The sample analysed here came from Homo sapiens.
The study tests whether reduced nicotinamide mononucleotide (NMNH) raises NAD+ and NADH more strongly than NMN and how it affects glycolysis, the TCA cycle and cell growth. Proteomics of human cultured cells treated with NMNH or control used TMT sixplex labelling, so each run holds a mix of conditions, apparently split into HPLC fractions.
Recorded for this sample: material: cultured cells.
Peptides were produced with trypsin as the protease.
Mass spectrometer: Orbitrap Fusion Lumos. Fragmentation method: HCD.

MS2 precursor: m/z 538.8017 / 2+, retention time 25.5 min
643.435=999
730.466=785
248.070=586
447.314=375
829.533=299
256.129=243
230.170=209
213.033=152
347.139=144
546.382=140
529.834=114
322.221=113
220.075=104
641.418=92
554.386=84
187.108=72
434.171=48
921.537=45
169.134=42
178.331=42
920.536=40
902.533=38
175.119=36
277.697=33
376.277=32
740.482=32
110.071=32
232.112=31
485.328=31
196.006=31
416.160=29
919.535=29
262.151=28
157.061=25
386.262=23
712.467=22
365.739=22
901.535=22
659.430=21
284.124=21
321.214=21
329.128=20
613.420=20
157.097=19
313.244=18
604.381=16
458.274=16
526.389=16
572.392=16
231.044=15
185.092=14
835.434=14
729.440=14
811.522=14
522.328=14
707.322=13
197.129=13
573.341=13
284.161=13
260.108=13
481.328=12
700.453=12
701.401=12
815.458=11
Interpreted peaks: 447.314 = y2 | 546.382 = y3 | 643.435 = y4 | 322.221 = y4^2+ | 730.466 = y5 | 365.739 = y5^2+ | 829.533 = y6 | 248.070 = b2 | 347.139 = b3 | 434.171 = b4 | 811.522 = y6-H2O | 329.128 = b3-H2O | 416.160 = b4-H2O | 220.075 = a2 | 157.097 = int(SP-CO) | 169.134 = int(PV-CO) | 185.092 = int(SP) | 187.108 = int(VS) | 197.129 = int(PV) | 232.112 = int(C(cam)V-CO) | 260.108 = int(C(cam)V) | 284.161 = int(VSP) | 554.386 = int(PVK(tmt)) | 641.418 = int(SPVK(tmt)) | 230.170 = intact tag
Best match: SC(cam)VSPVK(tmt)A
Reliability: confident
Not ruled out: nothing close
Mods: carbamidomethylation on C2 and a TMT 6/10/11-plex tag on K7 | Formula: C43[13C]4H82N11[15N]O14S | Theoretical neutral mass: 1075.5899 Da | Share of listed intensity explained: 76% | Bonds covered: 5 of 7 | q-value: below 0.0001 | Protein match: Antileukoproteinase (SLPI, P03973) | Residues: 125-132 | Measured neutral mass: 1075.589 Da | Order taken from the database: S1-C2, K7-A8